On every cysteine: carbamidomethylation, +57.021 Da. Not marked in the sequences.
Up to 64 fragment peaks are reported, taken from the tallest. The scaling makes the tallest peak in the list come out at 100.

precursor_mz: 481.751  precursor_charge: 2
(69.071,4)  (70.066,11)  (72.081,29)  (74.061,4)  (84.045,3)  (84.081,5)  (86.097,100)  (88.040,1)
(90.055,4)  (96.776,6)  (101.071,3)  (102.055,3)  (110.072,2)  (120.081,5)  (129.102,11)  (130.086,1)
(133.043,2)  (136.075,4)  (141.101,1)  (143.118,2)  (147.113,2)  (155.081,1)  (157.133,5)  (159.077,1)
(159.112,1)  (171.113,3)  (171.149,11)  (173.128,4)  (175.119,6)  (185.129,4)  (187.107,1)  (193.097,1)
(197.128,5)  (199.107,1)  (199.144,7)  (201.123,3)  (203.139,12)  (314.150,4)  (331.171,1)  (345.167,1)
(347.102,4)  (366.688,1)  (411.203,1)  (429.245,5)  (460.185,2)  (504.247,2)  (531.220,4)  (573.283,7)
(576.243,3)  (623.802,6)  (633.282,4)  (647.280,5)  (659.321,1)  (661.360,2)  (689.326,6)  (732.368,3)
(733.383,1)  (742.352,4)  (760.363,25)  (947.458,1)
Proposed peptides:
#1 TKCDALAIA (prob. 0.95)
Modifications: only the fixed ones | Share of listed intensity explained: 49% | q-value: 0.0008 | Termini: one end was not made by the enzyme | Order not fixed by the main ion series: T1-A5
Explained peaks:
(69.071,4)[?]  (70.066,11)[?]  (72.081,29)[?]  (74.061,4)[a1]  (84.045,3)[?]  (84.081,5)[K-NH3 immonium]  (86.097,100)[L/I immonium]  (88.040,1)[D immonium]
(90.055,4)[y1]  (96.776,6)[?]  (101.071,3)[?]  (102.055,3)[?]  (110.072,2)[?]  (120.081,5)[?]  (129.102,11)[?]  (130.086,1)[?]
(133.043,2)[C(cam) immonium]  (136.075,4)[?]  (141.101,1)[?]  (143.118,2)[?]  (147.113,2)[?]  (155.081,1)[?]  (157.133,5)[?]  (159.077,1)[?]
(159.112,1)[?]  (171.113,3)[?]  (171.149,11)[?]  (173.128,4)[?]  (175.119,6)[?]  (185.129,4)[y2-H2O]  (187.107,1)[?]  (193.097,1)[?]
(197.128,5)[?]  (199.107,1)[?]  (199.144,7)[?]  (201.123,3)[?]  (203.139,12)[y2]  (314.150,4)[?]  (331.171,1)[?]  (345.167,1)[b6^2+]
(347.102,4)[int CDA]  (366.688,1)[?]  (411.203,1)[?]  (429.245,5)[?]  (460.185,2)[int CDAL]  (504.247,2)[?]  (531.220,4)[?]  (573.283,7)[?]
(576.243,3)[b5]  (623.802,6)[?]  (633.282,4)[?]  (647.280,5)[?]  (659.321,1)[?]  (661.360,2)[?]  (689.326,6)[b6]  (732.368,3)[a7]
(733.383,1)[?]  (742.352,4)[b7-H2O]  (760.363,25)[b7]  (947.458,1)[?]

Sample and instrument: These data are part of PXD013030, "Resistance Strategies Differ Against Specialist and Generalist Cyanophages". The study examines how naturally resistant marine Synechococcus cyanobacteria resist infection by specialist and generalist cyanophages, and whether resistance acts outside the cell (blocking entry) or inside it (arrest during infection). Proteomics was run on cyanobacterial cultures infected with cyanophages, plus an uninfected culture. Recorded for this sample: organism: Synechococcus; treatment: cyanophage infection. Protease used: trypsin. MS2 spectra: HCD, acquired on Q Exactive.